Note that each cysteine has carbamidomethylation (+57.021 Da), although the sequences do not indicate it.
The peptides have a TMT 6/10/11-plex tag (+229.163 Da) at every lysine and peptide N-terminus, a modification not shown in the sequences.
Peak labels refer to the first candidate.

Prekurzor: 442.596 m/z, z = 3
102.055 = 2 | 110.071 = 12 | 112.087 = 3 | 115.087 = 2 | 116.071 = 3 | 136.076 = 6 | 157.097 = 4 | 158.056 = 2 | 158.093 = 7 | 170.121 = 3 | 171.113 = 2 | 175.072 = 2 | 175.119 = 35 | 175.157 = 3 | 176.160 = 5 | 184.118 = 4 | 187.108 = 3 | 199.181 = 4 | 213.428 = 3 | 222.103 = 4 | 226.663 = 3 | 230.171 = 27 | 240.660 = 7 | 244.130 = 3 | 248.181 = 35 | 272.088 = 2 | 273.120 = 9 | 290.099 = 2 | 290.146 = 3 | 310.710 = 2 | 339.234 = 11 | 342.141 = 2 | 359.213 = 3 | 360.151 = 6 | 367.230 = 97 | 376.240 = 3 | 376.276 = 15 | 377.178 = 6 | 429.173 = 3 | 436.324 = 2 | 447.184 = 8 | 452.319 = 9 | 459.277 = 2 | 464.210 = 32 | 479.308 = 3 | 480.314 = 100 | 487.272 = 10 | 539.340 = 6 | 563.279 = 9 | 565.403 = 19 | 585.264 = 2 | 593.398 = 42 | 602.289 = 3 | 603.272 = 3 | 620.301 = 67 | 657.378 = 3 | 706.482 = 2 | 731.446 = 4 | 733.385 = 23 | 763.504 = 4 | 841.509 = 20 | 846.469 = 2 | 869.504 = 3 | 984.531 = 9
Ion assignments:
ion	m/z
y_1	175.119
y_2	290.146
y_3	377.178
y_4	464.210
y_5	563.279
y_6	620.301
y_7	733.385
y_8	846.469
b_1	367.230
b_1^2+	184.118
b_2	480.314
b_2^2+	240.660
b_3	593.398
b_4	706.482
b_5	763.504
y_1-NH3	158.093
y_2-NH3	273.120
y_3-NH3	360.151
y_4-NH3	447.184
y_6-H2O	602.289
y_6-NH3	603.272
a_1	339.234
a_2	452.319
a_3	565.403
internal GV	157.097
internal IG	171.113
internal SS	175.072
internal VS	187.108
internal GVS	244.130
internal SSD-H2O	272.088
internal SSD	290.099
imm. H	110.071
imm. R-NH3	112.087
cleaved tag	230.171
Candidate: HLLIGVSSDR
Probability: 0.99
Modifications: only the fixed ones; Chemical formula: C55[13C]4H101N16[15N]O17; Explained intensity: 77%; Backbone bonds with an ion: 9 of 9; Protein: ATP synthase F(1) complex subunit gamma, mitochondrial (ATP5F1C, P36542); Residues: 91-100; Taxon: Homo sapiens; Order not shown by the fragments: none

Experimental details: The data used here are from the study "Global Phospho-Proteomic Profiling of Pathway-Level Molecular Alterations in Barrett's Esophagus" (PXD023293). The specimen is from Homo sapiens. Recorded for this sample: material: esophageal biopsy; multiplexed: Barrett's esophagus, paired adjacent normal and non-Barrett's control biopsies. Proteolysis: trypsin. Instrument of acquisition: Q Exactive HF-X. Charge deconvolution was applied to those fragments whose charge was readable.